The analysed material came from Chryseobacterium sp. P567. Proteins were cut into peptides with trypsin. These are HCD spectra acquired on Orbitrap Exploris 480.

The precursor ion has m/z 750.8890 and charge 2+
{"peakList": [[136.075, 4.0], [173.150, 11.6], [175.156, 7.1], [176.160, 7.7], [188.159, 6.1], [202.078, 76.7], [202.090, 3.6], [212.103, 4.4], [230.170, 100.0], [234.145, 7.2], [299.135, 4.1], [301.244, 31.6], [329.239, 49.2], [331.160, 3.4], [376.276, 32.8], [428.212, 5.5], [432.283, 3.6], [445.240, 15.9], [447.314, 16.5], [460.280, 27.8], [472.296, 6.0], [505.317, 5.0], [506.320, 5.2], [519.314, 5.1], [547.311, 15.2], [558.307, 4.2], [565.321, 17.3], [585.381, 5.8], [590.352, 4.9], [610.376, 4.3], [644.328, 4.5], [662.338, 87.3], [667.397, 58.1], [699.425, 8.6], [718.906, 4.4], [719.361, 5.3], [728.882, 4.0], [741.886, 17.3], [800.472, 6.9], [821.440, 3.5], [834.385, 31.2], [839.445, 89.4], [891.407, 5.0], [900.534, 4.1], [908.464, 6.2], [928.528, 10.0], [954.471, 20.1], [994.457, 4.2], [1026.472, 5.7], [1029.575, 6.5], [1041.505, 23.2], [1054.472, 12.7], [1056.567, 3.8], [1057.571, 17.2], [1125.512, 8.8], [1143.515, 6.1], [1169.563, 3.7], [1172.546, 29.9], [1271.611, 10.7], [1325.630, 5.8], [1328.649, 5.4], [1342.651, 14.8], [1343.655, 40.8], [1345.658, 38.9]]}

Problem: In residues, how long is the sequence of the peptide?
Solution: The peptide has 10 residues.

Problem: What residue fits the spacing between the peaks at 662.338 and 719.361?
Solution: Taking the difference yields 57.023, in agreement with glycine (G), residue mass 57.021.

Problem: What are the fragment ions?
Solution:
- 376.276: y_1
- 447.314: y_2
- 610.376: y_3
- 667.397: y_4
- 839.445: y_6
- 954.471: y_7
- 1041.505: y_8
- 1172.546: y_9
- 329.239: b_1
- 460.280: b_2
- 547.311: b_3
- 662.338: b_4
- 719.361: b_5
- 834.385: b_6
- 891.407: b_7
- 1054.472: b_8
- 1125.512: b_9
- 644.328: b_4-H2O
- 301.244: a_1
- 432.283: a_2
- 519.314: a_3
- 1026.472: a_8
- 741.886: parent-H2O(2+)
- 136.075: immonium Y
- 230.170: whole tag

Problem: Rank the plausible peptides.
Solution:
- (+229.16)-VMSN(+0.98)GN(+0.98)GYAK(+229.16) 99%